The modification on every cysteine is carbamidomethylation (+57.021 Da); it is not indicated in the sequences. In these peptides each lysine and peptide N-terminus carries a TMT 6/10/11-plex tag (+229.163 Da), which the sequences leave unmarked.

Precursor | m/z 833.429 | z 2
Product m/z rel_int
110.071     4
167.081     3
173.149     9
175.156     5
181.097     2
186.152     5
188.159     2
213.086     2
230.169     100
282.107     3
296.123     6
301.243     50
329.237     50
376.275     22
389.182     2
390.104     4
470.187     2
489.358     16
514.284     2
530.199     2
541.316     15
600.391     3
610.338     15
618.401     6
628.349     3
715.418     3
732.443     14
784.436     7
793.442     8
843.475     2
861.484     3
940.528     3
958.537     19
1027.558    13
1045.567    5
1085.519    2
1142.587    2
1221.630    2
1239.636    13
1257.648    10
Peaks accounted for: 376.275: y1; 489.358: y2; 618.401: y3; 732.443: y4; 861.484: y5; 958.537: y6; 329.237: b1; 541.316: b3; 600.391: y3-18; 715.418: y4-17; 843.475: y5-18; 940.528: y6-18; 1027.558: y7-98; 514.284: y7-98(2+); 1142.587: y8-98; 1239.636: y9-98; 610.338: b4-98; 301.243: a1; 784.436: p-98(2+); 213.086: int(PD); 470.187: int(PENE); 230.169: tag ion
Proposed peptide: VPDS(ph)PENELK
Assignment confidence: very high
Explained intensity: 82% | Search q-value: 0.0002 | Neutral mass: 1664.843 Da | Residues whose order the peaks leave open: P2-D3

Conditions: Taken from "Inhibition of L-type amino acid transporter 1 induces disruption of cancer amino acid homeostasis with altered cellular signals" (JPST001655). The sample was prepared from Homo sapiens. Sample details: material: biliary tract cancer cells; strain: KKU-100; time: 15 min; extract: Fe(III)-IMAC phosphopeptide enrichment. Enzyme used for proteolysis: trypsin. MS/MS acquired on Q Exactive.